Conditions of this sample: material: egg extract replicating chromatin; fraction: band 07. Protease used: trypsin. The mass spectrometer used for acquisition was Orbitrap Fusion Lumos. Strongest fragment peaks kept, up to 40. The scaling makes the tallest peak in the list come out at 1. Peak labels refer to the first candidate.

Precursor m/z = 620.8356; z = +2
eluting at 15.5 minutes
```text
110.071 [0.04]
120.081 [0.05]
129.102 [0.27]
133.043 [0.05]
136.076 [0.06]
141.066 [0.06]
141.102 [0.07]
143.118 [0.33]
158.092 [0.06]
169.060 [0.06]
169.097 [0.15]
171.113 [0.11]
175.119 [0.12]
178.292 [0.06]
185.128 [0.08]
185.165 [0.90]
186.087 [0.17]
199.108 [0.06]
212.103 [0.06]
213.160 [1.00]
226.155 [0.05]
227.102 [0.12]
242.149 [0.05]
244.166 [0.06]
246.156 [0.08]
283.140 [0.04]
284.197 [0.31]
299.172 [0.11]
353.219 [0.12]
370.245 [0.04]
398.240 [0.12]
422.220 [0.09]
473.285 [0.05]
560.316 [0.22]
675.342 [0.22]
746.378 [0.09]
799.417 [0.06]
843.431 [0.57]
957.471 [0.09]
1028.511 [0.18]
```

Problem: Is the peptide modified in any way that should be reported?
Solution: Yes, record deamidation on N7.

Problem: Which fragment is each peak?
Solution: y1+ at 175.119 | y2+ at 246.156 | y4+ at 473.285 | y5+ at 560.316 | y6+ at 675.342 | y7+ at 746.378 | y8+ at 843.431 | y8++ at 422.220 | y9+ at 957.471 | y10+ at 1028.511 | b2+ at 213.160 | b3+ at 284.197 | b4+ at 398.240 | y1-NH3+ at 158.092 | a2+ at 185.165 | a4+ at 370.245 | internal PA-CO at 141.102 | internal VA-CO at 143.118 | internal PA at 169.097 | internal VA at 171.113 | internal LA at 185.128 | internal AN at 186.087 | internal NP at 212.103 | internal ANP at 283.140 | internal LAN at 299.172

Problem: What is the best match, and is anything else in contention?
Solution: VLANPAN[+0.9840]SQVAR 0.99

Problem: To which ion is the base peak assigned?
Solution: Ion b2+ is the peak at m/z 213.160: the first 2 residues (VL), charge 1+.